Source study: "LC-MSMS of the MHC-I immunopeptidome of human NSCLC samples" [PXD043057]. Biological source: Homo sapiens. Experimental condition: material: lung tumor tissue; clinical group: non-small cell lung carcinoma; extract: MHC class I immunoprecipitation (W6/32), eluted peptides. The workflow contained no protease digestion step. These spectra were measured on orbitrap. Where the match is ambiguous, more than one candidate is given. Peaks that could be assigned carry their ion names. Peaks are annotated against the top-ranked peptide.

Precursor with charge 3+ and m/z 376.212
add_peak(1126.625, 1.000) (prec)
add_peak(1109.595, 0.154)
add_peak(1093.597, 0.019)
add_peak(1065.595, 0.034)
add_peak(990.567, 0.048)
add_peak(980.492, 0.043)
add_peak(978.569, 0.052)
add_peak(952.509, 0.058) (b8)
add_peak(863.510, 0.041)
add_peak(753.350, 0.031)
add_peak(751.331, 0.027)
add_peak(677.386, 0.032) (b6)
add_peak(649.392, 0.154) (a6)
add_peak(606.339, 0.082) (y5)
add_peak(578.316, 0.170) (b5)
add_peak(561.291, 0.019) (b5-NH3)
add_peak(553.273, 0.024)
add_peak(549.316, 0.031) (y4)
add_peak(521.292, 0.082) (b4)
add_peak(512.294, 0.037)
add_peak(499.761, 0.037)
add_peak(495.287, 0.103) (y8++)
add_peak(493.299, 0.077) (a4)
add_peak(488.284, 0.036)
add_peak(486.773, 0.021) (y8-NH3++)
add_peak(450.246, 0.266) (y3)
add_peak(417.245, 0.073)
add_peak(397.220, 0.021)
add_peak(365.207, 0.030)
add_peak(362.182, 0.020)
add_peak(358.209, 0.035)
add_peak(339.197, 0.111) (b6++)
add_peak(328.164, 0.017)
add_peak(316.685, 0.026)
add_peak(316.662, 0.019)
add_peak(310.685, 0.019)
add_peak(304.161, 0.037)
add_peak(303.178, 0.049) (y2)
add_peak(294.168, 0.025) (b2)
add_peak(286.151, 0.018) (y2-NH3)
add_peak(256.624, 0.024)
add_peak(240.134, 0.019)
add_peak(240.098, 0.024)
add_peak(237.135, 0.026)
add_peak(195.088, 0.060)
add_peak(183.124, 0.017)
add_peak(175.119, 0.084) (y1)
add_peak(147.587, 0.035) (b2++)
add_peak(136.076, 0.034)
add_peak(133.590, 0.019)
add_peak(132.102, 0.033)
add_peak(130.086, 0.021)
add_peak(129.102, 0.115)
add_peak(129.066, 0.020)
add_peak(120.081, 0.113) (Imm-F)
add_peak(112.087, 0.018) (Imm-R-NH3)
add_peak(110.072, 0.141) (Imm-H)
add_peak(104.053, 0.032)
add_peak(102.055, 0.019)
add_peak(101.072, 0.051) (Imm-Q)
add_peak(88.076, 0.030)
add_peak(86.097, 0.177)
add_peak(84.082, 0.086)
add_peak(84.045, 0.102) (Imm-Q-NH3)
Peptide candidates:
1) HRVQGVFQR: 0.99
Formula: C49H79N19O12
Bonds covered: 7 of 8
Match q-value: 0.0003
Species: Homo sapiens
Measured neutral mass: 1125.614 Da